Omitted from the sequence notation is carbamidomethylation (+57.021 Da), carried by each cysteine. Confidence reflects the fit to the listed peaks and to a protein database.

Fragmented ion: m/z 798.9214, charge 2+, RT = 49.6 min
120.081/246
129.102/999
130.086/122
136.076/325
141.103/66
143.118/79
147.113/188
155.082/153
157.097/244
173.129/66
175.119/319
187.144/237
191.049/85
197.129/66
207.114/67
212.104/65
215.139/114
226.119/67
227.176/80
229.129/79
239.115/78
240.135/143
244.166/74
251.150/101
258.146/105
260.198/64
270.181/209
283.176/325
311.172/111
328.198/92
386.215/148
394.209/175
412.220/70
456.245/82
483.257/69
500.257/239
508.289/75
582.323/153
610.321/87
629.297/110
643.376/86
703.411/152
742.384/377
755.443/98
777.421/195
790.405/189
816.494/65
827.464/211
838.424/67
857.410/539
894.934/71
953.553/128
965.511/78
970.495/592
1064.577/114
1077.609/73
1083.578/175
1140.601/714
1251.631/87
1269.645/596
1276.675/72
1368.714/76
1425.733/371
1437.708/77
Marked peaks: y1 +R (175.119) | y3 +PN (386.215) | y4 +N (500.257) | y5 +E (629.297) | y6 +I (742.384) | y7 +D (857.410) | y8 +I (970.495) | y9 +L (1083.578) | y10 +G (1140.601) | y11 +E (1269.645) | y12 +V (1368.714) | y13 +G (1425.733) | b2 +(carb)-KG (229.129) | b3 +V (328.198) | y11-H2O (1251.631) | b2-NH3 (212.104) | b3-NH3 (311.172) | b6-NH3 (610.321) | b8-NH3 (838.424) | prec-NH3^2 (790.405) | int. GV-CO (129.102) | int. GV (157.097) | int. LI (227.176)
Sequence: (carb)-KGVEGLIDIENPNR (99%)
Formula: C67H113N21O24
Explained intensity: 56%
Bonds covered: 12 of 13
Neutral mass: 1595.828 Da

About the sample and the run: Organism(s): Homo sapiens. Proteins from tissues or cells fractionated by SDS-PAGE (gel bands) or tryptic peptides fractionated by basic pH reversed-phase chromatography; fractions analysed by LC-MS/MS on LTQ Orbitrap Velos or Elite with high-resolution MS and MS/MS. Sample details: clinical group: histologically normal; time: adult; material: natural killer cells; extract: basic reversed-phase peptide fractionation; method: basic reversed-phase fractionation, LTQ Orbitrap Elite; fraction: 14. The protease used was trypsin. Frag. method: HCD.